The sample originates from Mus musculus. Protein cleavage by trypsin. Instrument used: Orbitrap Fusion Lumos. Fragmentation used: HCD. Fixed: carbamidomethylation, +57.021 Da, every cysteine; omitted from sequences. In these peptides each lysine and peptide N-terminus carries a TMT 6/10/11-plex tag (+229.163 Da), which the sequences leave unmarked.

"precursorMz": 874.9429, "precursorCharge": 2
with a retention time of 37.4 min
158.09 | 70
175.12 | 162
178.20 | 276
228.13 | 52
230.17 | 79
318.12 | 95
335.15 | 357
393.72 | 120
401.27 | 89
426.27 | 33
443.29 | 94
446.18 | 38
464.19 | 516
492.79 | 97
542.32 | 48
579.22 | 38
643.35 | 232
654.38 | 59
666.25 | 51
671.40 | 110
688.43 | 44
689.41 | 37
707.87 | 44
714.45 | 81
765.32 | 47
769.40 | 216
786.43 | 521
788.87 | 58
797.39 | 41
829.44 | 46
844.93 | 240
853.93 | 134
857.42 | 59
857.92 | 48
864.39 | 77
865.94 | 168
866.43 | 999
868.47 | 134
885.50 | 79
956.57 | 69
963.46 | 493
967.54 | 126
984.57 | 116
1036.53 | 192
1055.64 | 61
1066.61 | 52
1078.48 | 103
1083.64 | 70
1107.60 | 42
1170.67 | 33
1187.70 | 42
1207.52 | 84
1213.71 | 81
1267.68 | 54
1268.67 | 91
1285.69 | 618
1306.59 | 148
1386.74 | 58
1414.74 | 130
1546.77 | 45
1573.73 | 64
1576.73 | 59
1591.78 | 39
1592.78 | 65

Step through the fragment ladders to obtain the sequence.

The 2+ precursor ion, m/z 874.9429, has neutral mass 1747.871 Da.

The y series is read from the C-terminus and starts from water plus a proton (19.018):
y1 175.12: +156.10 = R
y2 335.15: +160.03 = C(+57.02)
y3 464.19: +129.04 = E
y4 579.22: +115.03 = D
y5 666.25: +87.03 = S
y6 765.32: +99.07 = V
y7 864.39: +99.07 = V
y8 963.46: +99.07 = V
y9 1078.48: +115.02 = D
y10 1207.52: +129.04 = E
y11 1306.59: +99.07 = V
The last y ion falls 442.29 short of MH+, which corresponds to maybe G + R, or N + V, after taking off the terminal +229.16; order not shown

b ions read from the N-terminal end; the starting point is a proton (1.007):
b2 443.29: +442.28 = maybe G + R, or N + V, after taking off the terminal +229.16; order not shown
b4 671.40: +228.11 = maybe D + L/I, or E + V, or M + P; order not shown
b5 786.43: +115.03 = D
b6 885.50: +99.07 = V
b7 984.57: +99.07 = V
b8 1083.64: +99.07 = V
b9 1170.67: +87.03 = S
b10 1285.69: +115.02 = D
b11 1414.74: +129.05 = E
Remainder from the last b ion to MH+ minus water: 316.13 = maybe C(+57.02) + R; order not shown

Partial sequence: <442.28>VEDVVVSDECR.

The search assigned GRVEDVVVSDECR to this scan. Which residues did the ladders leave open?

442.28 = (+229.16)-GR (calculated 442.286)
Calculated mass 1747.873 Da; observed 1747.871 Da.

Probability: 0.99
Annotated peaks: 158.09 y1-NH3 | 175.12 y1 | 230.17 tag ion | 318.12 y2-NH3 | 335.15 y2 | 426.27 b2-NH3 | 443.29 b2 | 446.18 y3-H2O | 464.19 y3 | 492.79 b7++ | 542.32 b8++ | 579.22 y4 | 643.35 b10++ | 654.38 b4-NH3 | 666.25 y5 | 671.40 b4 | 707.87 b11++ | 765.32 y6 | 769.40 b5-NH3 | 786.43 b5 | 864.39 y7 | 865.94 p-H2O++ | 866.43 p-NH3++ | 868.47 b6-NH3 | 885.50 b6 | 956.57 a7 | 963.46 y8 | 967.54 b7-NH3 | 984.57 b7 | 1055.64 a8 | 1066.61 b8-NH3 | 1078.48 y9 | 1083.64 b8 | 1170.67 b9 | 1207.52 y10 | 1267.68 b10-H2O | 1268.67 b10-NH3 | 1285.69 b10 | 1306.59 y11 | 1386.74 a11 | 1414.74 b11